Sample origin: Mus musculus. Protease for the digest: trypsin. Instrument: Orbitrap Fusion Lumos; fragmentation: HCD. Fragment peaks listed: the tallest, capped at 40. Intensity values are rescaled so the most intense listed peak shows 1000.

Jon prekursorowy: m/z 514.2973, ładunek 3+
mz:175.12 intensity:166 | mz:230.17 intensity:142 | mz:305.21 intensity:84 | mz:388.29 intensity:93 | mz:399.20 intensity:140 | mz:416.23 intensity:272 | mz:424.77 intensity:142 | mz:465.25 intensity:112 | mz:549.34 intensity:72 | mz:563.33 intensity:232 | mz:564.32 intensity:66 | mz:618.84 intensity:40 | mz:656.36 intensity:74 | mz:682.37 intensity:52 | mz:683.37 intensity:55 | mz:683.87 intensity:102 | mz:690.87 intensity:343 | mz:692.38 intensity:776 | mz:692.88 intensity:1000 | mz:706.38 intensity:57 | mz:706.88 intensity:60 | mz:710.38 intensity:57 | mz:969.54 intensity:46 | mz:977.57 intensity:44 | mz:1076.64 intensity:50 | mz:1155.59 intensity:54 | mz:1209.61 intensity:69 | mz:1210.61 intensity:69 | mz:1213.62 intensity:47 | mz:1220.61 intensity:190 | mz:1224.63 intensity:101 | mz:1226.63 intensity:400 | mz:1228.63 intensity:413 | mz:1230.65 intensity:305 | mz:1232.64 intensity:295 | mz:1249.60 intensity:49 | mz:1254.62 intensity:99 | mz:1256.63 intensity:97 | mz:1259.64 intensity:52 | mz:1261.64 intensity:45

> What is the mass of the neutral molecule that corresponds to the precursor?
(m/z − 1.00728) × 3 = 1539.870 Da.

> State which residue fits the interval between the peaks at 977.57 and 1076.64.
That is a gap of 99.07, so it matches valine (V) (residue mass 99.07).

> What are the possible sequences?
[TMTpro]-C[Carbamidomethyl]VEK[TMTpro]PGSR
How sure: very strong, 99%

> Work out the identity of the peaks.
175.12 [y1] | 305.21 [cleaved tag] | 399.20 [y4-NH3] | 416.23 [y4] | 424.77 [y5²⁺] | 465.25 [b1] | 563.33 [b4²⁺] | 564.32 [b2] | 977.57 [y6] | 1076.64 [y7]

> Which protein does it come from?
Mitochondrial import inner membrane translocase subunit Tim8 B (Timm8b, P62077), residues 40 to 47.

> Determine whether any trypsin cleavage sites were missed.
It has none.

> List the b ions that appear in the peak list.
b1, b2 and b4.